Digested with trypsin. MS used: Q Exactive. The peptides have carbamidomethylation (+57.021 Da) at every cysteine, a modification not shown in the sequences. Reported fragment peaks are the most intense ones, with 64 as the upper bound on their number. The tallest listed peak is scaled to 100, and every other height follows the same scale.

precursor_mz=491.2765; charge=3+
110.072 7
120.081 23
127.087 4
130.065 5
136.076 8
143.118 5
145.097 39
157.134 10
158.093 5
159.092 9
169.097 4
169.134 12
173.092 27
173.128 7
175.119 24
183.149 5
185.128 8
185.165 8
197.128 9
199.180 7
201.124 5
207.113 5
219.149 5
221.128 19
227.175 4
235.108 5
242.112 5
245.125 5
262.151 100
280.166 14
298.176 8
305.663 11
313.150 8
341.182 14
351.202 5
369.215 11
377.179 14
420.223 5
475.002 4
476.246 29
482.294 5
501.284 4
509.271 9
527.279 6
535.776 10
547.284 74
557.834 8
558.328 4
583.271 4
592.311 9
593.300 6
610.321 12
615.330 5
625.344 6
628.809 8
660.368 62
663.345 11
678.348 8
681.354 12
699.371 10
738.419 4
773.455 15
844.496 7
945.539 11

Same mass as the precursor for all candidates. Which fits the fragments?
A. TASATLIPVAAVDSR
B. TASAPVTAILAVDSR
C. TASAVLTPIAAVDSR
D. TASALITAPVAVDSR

B, i.e. TASAPVTAILAVDSR. Number of matched b and y ions: 6 for A, 12 for B, 6 for C and 6 for D.

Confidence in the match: very high, 99%
Matched peaks: 175.119 y1+; 262.151 y2+; 377.179 y3+; 476.246 y4+; 547.284 y5+; 660.368 y6+; 773.455 y7+; 844.496 y8+; 945.539 y9+; 173.092 b2+; 527.279 b6+; 699.371 b8+; 158.093 y1-NH3+; 245.125 y2-NH3+; 242.112 b3-H2O+; 313.150 b4-H2O+; 509.271 b6-H2O+; 610.321 b7-H2O+; 681.354 b8-H2O+; 145.097 a2+; 157.134 AI-CO internal; 169.097 AP internal; 169.134 PV-CO internal; 173.128 VT-CO internal; 185.128 AI internal; 197.128 PV internal; 199.180 IL-CO internal; 201.124 VT internal; 227.175 IL internal; 280.166 PVT-H2O internal; 298.176 PVT internal; 369.215 APVT internal; 482.294 PVTAI internal